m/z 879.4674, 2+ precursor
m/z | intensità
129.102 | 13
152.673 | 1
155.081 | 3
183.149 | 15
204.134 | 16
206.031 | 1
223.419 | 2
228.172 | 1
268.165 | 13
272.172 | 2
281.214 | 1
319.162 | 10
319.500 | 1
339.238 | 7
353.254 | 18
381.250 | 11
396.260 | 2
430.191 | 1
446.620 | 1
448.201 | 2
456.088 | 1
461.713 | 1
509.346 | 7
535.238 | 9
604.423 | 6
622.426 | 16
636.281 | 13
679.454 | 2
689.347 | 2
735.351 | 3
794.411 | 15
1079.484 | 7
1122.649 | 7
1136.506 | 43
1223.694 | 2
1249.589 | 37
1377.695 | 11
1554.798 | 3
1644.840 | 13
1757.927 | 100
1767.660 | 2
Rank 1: IGPIKLGSEQVTSEDGK
Certainty: almost certain
PTMs: none | Elemental formula: C75H128N20O28 | Calculated mass: 1756.9207 Da | Bond coverage: 13 of 16 | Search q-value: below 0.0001 | From protein: DNA/RNA-binding protein Alba (albA, A0A060HMU9) | Observed mass: 1756.920 Da | Order not shown by the fragments: S8-Q10, G16-K17
Assignments: prec (1757.93), y11 (1136.51), y12 (1249.59), a4 (353.25), b6 (622.43), y2 (204.13), y15++ (794.41), y1-H2O (129.10), y16 (1644.84), b3 (268.17), y6 (636.28), y13 (1377.70), b4 (381.25), y3 (319.16), y5 (535.24), y10 (1079.48), b11 (1122.65), b5 (509.35), int PIK (339.24), b6-H2O (604.42), b15 (1554.80), y7 (735.35), int GP (155.08), int GPIK (396.26), y13++ (689.35), b12 (1223.69), y4 (448.20), b7 (679.45), y4-H2O (430.19)

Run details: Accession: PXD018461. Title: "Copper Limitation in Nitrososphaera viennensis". The sample derives from Nitrososphaera viennensis EN76. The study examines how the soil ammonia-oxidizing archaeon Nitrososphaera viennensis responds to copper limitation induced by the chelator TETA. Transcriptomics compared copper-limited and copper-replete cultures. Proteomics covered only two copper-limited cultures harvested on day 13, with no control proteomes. Protein digestion was performed with trypsin. These spectra were measured on Q Exactive Plus. These are deconvoluted peaks, so an ion of higher charge, the precursor included, can appear at its 1+ m/z.